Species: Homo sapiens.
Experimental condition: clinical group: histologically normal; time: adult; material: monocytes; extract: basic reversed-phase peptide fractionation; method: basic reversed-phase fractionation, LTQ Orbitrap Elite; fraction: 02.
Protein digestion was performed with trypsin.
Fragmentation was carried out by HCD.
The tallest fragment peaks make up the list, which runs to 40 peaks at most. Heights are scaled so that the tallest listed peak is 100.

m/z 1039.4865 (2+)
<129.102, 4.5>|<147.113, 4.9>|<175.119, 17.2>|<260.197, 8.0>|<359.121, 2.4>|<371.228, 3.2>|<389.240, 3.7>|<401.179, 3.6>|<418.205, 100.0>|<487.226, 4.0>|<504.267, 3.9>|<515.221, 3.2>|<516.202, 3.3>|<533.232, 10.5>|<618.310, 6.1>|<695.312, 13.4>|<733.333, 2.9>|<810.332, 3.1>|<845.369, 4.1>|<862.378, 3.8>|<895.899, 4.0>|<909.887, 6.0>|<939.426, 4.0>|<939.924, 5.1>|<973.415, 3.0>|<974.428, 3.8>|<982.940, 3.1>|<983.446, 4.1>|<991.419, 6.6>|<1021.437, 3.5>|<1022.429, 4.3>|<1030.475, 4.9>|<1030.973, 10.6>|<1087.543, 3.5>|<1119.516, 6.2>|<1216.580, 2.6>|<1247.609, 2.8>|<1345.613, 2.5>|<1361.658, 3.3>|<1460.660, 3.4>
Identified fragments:
mz,ion
147.113,y1
260.197,y2
389.240,y3
504.267,y4
618.310,y5
733.333,y6
862.378,y7
991.419,y8
1119.516,y9
1247.609,y10
1361.658,y11
895.899,y15++
939.426,y16++
982.940,y17++
1087.543,b10
1216.580,b11
1345.613,b12
1460.660,b13
845.369,b15++
909.887,b16++
129.102,y1-H2O
371.228,y3-H2O
973.415,y8-H2O
974.428,y17-NH3++
1030.475,precursor-H2O++
1030.973,precursor-NH3++
359.121,EDN internal
939.924,y16++ M+1
983.446,y17++ M+1
Potential peptides: {"LSSGNEENKKEEDNDEIK": "90%"}
Calculated mass: 2076.9447 Da; Precursor error: +6.6 ppm; Explained intensity: 43%; Organism: Homo sapiens; Order not fixed by the main ion series: G4-E7